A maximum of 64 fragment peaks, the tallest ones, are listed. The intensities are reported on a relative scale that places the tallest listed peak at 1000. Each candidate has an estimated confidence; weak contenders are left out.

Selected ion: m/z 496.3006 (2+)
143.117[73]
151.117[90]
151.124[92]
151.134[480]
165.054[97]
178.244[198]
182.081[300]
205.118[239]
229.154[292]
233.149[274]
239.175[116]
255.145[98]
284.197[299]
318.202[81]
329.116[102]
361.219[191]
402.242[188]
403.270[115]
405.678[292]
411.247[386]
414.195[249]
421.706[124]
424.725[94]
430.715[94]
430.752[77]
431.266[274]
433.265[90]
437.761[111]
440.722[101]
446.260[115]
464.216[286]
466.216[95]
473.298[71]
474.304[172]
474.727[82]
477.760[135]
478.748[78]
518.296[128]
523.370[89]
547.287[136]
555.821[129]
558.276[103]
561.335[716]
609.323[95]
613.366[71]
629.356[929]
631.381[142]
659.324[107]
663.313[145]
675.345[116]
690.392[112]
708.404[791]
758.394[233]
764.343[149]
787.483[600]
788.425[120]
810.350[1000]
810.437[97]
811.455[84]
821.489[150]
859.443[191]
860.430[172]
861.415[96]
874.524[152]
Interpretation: GLLFSLRSV [0.99]
Chemical formula: C46H78N12O12
Calculated mass: 990.5862 Da
Share of listed intensity explained: 36%
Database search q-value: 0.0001
Protein match: Transmembrane protein 223 (TMEM223, A0PJW6)
Precursor neutral mass: 990.587 Da
Order not fixed by the main ion series: G1-L2
Interpreted peaks:
mz,ion
143.117,a_2
205.118,y_2
284.197,b_3
361.219,y_3
402.242,y_7-H2O^2
403.270,a_4
411.247,y_7^2
431.266,b_4
437.761,b_8^2
474.304,y_4
518.296,b_5
561.335,y_5
613.366,b_6-H2O
631.381,b_6
690.392,y_6-H2O
708.404,y_6
787.483,b_7
821.489,y_7
Further peaks fit a co-eluting peptide: LLDDTTVTL [z=2] - y_2 233.149, y_4 433.265, b_5 558.276, b_6 659.324, b_7 758.394, b_8 859.443

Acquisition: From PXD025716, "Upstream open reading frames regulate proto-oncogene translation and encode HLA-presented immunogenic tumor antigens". The specimen is from Homo sapiens. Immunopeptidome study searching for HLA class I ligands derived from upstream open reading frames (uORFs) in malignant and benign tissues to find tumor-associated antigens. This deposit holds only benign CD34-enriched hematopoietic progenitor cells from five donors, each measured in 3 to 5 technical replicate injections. Recorded for this sample: material: CD34-enriched hematopoietic progenitor cells from mobilized blood; clinical group: benign (no hematological malignancy); extract: HLA class I peptides (W6/32 immunoaffinity); method: nano-LC-MS/MS, Orbitrap Fusion Lumos, CID, positive. No protease was used to prepare these peptides. Peptide fragmentation: CID.